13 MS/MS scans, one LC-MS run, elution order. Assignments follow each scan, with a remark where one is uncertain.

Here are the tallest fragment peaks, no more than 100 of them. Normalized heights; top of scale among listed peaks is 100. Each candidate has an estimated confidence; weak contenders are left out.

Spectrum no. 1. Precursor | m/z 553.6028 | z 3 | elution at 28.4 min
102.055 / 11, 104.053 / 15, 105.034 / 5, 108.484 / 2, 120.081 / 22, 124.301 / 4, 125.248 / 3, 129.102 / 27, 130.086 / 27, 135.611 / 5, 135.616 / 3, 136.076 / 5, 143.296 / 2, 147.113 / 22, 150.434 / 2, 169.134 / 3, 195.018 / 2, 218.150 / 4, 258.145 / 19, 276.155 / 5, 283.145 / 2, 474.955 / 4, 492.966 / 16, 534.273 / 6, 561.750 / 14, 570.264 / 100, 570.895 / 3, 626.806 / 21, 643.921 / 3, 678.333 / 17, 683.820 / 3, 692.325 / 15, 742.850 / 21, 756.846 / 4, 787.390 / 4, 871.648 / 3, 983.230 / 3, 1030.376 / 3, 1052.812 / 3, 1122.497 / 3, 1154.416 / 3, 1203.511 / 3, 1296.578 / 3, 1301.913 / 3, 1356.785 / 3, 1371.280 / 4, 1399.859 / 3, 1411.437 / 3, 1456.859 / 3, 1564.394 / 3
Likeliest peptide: REQSRFYGDLMEK (0.90)
Molecular formula: C71H111N21O23S
Backbone bonds with an ion: 5 of 12
Source protein: Probable ATP-dependent RNA helicase DDX23 (Ddx23, D3Z0M9)
Location: 313-325
Taxon: Mus musculus
Marked peaks:
- 147.113: y1
- 276.155: y2
- 692.325: y6
- 570.264: b9(2+)
- 626.806: b10(2+)
- 756.846: b12(2+)
- 129.102: y1-18
- 130.086: y1-17
- 258.145: y2-18
- 742.850: y12-18(2+)
- 787.390: b6-17
- 1122.497: b9-17
- 561.750: b9-17(2+)
- 683.820: b11-17(2+)
- 102.055: Imm-E
- 104.053: Imm-M
- 120.081: Imm-F
- 136.076: Imm-Y

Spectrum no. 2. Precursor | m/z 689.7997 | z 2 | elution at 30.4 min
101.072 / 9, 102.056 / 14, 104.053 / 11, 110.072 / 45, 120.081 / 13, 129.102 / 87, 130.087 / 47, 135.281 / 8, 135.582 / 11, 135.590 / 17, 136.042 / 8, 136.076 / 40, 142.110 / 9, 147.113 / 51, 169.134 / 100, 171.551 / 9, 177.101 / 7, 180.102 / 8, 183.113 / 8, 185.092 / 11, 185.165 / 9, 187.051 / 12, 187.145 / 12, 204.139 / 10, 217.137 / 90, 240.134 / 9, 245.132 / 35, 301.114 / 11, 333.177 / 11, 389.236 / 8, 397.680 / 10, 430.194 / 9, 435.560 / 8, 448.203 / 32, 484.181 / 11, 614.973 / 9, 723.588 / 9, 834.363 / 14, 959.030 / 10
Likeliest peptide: no peptide assigned

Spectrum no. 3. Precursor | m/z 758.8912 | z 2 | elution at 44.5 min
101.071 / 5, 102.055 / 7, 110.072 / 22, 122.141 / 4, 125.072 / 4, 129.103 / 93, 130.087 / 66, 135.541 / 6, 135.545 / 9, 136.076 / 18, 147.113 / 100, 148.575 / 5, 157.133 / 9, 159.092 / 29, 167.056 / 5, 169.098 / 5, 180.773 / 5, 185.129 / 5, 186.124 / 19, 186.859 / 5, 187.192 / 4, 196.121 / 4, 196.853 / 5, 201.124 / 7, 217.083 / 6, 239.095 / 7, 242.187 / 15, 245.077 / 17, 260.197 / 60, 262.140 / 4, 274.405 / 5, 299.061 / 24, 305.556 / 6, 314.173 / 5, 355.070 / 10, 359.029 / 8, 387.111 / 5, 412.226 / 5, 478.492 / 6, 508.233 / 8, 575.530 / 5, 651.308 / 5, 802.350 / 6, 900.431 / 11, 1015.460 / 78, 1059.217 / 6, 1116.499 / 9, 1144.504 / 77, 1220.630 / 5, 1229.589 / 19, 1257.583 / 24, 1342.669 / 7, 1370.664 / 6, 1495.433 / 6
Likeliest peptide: GGVWRNTEDEILK (0.85)
Molecular formula: C66H105N19O22
Backbone bonds with an ion: 5 of 12
Marked peaks:
- 147.113: y1
- 260.197: y2
- 900.431: b8
- 1015.460: b9
- 508.233: b9(2+)
- 1144.504: b10
- 1257.583: b11
- 1370.664: b12
- 129.103: y1-18
- 130.087: y1-17
- 242.187: y2-18
- 186.124: a3
- 1229.589: a11
- 1342.669: a12
- 217.083: ED-28 internal
- 245.077: ED internal
- 102.055: Imm-E
- 159.092: Imm-W

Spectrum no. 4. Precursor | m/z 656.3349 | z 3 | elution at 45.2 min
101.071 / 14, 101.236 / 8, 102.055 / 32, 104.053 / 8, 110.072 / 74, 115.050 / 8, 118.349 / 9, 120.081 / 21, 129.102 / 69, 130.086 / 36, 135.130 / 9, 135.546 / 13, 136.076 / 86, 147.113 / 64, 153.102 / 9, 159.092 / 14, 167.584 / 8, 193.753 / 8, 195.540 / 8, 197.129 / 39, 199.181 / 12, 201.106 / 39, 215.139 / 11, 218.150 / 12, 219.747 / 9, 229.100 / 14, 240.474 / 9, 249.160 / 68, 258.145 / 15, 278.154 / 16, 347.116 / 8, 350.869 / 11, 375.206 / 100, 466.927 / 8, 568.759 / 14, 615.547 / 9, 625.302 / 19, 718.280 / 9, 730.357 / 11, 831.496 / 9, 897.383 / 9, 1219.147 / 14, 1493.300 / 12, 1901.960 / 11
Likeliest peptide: unknown

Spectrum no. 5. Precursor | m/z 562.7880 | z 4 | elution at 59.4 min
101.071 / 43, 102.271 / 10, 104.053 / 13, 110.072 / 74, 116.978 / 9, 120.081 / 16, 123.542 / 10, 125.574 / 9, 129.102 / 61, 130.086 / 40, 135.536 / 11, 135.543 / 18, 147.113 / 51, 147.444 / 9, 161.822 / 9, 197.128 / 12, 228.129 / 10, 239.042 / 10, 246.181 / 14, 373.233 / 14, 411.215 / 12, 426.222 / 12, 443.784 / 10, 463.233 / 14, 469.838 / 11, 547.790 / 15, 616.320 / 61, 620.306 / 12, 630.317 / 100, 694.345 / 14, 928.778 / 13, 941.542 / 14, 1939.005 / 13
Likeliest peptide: EERLRQYFHQLQEMNVK (0.90)
Molecular formula: C98H154N30O29S
Backbone bonds with an ion: 5 of 16
Source protein: Leucine-rich PPR motif-containing protein, mitochondrial (Lrpprc, Q6PB66)
Location: 600-616
Taxon: Mus musculus
Marked peaks:
- 147.113: y1
- 246.181: y2
- 620.306: y5
- 630.317: b9(2+)
- 694.345: b10(2+)
- 463.233: b10(3+)
- 129.102: y1-18
- 130.086: y1-17
- 101.071: Imm-Q
- 104.053: Imm-M
- 110.072: Imm-H
- 120.081: Imm-F

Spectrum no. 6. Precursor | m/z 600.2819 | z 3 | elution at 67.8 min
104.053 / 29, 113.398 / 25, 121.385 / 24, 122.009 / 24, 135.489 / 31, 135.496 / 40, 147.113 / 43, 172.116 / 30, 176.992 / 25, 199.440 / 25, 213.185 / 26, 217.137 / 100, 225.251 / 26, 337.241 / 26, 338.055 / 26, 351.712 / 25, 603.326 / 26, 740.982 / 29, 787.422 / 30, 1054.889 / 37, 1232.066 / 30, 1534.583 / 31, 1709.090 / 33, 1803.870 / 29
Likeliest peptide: not identified

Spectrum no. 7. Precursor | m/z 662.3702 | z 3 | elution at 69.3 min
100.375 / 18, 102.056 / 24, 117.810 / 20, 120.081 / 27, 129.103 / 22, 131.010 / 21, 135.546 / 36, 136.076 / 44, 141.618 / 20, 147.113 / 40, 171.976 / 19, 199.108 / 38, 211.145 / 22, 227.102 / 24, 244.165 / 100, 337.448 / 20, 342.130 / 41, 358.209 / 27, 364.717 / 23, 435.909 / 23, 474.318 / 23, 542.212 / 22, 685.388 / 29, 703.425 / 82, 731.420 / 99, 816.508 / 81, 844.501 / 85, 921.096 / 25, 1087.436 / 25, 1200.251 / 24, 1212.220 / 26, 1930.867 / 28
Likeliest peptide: unassigned

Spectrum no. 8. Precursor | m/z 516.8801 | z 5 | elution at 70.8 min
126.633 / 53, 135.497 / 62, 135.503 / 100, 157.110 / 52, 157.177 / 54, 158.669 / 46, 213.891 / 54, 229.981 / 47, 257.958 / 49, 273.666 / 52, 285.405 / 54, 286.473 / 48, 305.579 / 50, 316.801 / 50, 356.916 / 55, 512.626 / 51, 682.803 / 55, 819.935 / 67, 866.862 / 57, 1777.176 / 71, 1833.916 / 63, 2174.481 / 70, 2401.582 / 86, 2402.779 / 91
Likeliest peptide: not identified

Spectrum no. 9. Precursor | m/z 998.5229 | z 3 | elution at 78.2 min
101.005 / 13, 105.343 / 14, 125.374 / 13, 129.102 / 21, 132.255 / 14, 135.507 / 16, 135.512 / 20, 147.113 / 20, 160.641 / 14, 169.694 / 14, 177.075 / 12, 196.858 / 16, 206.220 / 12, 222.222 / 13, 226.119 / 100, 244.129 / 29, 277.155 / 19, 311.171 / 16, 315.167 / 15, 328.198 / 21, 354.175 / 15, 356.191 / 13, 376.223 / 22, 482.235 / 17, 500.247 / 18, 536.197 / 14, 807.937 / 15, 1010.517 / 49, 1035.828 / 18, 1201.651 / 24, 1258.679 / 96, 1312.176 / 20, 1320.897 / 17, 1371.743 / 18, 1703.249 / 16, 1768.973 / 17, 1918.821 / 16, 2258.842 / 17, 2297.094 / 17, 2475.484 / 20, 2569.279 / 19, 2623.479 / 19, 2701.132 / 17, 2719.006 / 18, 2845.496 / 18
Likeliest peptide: GSVAGGAVYLVYDQELLGPSDKSEAALRK (0.90)
Molecular formula: C132H213N35O44
Backbone bonds with an ion: 8 of 28
Source protein: MICOS complex subunit MIC13 (Micos13, Q8R404)
Location: 15-43
Taxon: Mus musculus
Marked peaks:
- 147.113: y1
- 1201.651: y11
- 1258.679: y12
- 1371.743: y13
- 1010.517: y18(2+)
- 244.129: b3
- 315.167: b4
- 500.247: b7
- 129.102: y1-18
- 226.119: b3-18
- 354.175: b5-18
- 482.235: b7-18
- 277.155: YL internal
- 376.223: VYL internal
- 536.197: YDQE internal

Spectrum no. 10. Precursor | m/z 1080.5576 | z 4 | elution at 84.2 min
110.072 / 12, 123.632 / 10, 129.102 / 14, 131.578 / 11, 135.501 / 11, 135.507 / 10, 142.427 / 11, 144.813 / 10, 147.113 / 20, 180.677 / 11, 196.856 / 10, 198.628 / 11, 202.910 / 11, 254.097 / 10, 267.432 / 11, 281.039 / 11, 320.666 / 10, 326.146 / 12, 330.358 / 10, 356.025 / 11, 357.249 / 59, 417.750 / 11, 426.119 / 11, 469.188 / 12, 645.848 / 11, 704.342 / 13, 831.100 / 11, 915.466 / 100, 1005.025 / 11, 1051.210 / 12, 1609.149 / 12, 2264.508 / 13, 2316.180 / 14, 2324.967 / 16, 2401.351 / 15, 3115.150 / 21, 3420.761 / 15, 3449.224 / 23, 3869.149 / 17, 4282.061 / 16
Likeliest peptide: none found

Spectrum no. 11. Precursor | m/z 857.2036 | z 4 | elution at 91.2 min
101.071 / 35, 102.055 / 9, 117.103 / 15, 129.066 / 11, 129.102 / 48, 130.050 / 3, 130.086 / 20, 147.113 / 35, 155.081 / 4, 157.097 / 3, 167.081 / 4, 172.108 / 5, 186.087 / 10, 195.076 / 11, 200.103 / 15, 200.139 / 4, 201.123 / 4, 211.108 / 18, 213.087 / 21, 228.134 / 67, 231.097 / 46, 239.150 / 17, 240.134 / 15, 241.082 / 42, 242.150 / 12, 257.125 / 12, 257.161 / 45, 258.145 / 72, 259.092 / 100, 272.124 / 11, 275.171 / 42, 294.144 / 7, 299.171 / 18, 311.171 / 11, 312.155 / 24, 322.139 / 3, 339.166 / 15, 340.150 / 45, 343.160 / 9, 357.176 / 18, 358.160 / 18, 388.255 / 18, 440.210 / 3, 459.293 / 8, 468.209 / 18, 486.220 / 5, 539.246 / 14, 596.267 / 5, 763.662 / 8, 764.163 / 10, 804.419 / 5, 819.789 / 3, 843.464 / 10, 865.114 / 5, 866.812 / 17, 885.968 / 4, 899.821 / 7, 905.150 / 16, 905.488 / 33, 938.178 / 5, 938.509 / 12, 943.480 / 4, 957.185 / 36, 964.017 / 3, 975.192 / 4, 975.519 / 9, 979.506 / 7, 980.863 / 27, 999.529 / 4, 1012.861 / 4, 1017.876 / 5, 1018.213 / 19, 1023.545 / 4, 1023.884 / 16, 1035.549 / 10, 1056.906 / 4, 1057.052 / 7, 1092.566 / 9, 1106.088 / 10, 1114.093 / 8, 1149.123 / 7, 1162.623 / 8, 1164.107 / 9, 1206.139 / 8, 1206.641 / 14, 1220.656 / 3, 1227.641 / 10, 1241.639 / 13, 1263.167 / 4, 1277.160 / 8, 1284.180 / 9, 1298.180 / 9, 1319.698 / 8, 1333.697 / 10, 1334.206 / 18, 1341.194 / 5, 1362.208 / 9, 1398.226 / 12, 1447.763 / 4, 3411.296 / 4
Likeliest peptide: EEVQAGVDAANSAAQQYQRRLAAVAAINAAIQK (0.90)
Molecular formula: C145H241N47O49
Backbone bonds with an ion: 11 of 32
Source protein: Ras GTPase-activating-like protein IQGAP1 (Iqgap1, Q9JKF1)
Location: 369-401
Taxon: Mus musculus
Marked peaks:
- 147.113: y1
- 275.171: y2
- 388.255: y3
- 459.293: y4
- 866.812: y25(3+)
- 905.150: y26(3+)
- 938.178: y27(3+)
- 957.185: y28(3+)
- 980.863: y29(3+)
- 1023.545: y30(3+)
- 259.092: b2
- 358.160: b3
- 486.220: b4
- 129.102: y1-18
- 130.086: y1-17
- 257.161: y2-18
- 258.145: y2-17
- 241.082: b2-18
- 340.150: b3-18
- 468.209: b4-18
- 539.246: b5-18
- 596.267: b6-18
- 102.055: a1
- 231.097: a2
- 129.066: AG internal
- 157.097: GV internal
- 172.108: QA-28 internal
- 186.087: AN internal
- 200.103: QA internal
- 200.139: VQ-28 internal
- 228.134: VQ internal
- 242.150: IQ internal
- 257.125: QQ internal
- 272.124: GVD internal
- 299.171: VQA internal
- 339.166: EVQ-18 internal
- 343.160: AGVD internal
- 357.176: EVQ internal
- 101.071: Imm-Q
- 905.488: y26(3+)+i
- 938.509: y27(3+)+i

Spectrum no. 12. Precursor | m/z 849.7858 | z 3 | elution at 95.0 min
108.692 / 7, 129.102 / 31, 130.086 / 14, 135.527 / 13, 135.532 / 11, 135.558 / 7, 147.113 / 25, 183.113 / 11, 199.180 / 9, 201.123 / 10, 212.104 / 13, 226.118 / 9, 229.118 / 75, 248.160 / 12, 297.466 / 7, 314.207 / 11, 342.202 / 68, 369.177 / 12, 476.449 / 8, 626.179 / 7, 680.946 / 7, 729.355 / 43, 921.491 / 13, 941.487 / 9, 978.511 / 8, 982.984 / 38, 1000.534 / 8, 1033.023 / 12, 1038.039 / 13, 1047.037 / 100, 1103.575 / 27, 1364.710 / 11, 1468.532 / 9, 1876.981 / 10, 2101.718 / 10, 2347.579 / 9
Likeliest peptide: EVILDLIPYENIMVSRALDTDK (0.60)
Marked peaks:
- 147.113: y1
- 1047.037: y18(2+)
- 1103.575: y19(2+)
- 229.118: b2
- 342.202: b3
- 129.102: y1-18
- 130.086: y1-17
- 1038.039: y18-18(2+)
- 201.123: a2
- 314.207: a3

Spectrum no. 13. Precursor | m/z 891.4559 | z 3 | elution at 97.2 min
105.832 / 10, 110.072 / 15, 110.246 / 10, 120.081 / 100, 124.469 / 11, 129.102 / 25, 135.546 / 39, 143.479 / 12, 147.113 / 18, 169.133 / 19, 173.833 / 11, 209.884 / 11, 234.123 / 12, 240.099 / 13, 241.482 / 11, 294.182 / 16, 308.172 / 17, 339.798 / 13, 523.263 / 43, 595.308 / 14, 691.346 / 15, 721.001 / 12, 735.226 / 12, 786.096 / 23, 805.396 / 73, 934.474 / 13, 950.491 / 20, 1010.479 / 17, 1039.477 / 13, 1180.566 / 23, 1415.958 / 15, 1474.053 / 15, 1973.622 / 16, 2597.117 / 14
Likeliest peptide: no peptide assigned

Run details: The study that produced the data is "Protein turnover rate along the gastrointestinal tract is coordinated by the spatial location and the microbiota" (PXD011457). Sample origin: Mus musculus. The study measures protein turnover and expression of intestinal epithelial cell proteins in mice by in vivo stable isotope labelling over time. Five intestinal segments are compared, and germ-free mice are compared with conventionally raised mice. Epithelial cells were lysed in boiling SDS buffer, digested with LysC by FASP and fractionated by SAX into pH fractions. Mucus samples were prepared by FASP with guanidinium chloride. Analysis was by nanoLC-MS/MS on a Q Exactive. Sample conditions: fraction: SAX fraction pH 3. The experiment used HCD for fragmentation.